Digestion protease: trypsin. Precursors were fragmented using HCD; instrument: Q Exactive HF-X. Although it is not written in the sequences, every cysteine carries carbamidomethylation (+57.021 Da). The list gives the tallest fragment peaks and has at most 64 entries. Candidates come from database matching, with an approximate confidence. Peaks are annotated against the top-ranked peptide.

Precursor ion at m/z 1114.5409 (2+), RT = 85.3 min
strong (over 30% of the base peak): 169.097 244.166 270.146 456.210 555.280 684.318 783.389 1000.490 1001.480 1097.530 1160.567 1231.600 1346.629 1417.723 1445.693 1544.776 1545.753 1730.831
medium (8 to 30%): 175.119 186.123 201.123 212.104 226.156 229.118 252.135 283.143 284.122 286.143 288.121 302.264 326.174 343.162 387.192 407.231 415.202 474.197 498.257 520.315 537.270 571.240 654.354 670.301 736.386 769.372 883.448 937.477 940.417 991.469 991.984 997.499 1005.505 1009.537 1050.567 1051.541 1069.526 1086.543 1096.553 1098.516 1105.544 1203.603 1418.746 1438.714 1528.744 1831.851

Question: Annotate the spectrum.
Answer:
244.17 y2
1445.69 y12
1346.63 y11
555.28 b6
456.21 internal PATGE
270.15 internal PAT
169.10 internal PA
1544.78 y13
1231.60 b12
1000.49 y18²⁺
1730.83 y15
684.32 b7
1160.57 y9
783.39 b8
407.23 y3
1831.85 y16
997.50 b10
252.14 internal PAT-H2O
229.12 b2
284.12 internal DPA
201.12 a2
498.26 b5
736.39 y6
326.17 b3
226.16 y2-H2O
288.12 internal TGE
1105.54 prec-H2O²⁺
991.47 y18-H2O²⁺
537.27 b6-H2O
883.45 y7
520.32 y4
991.98 y18-NH3²⁺

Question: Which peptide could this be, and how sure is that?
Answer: IDPATGEVVDAYNFSELYPK
Chance of being right: 0.99

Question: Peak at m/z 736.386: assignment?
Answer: mz=736.386; ion=y6; description=the last 6 residues (SELYPK), charge 1+

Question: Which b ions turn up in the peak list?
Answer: b2, b3, b5, b6, b7, b8, b10 and b12.

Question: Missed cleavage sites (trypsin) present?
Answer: None present.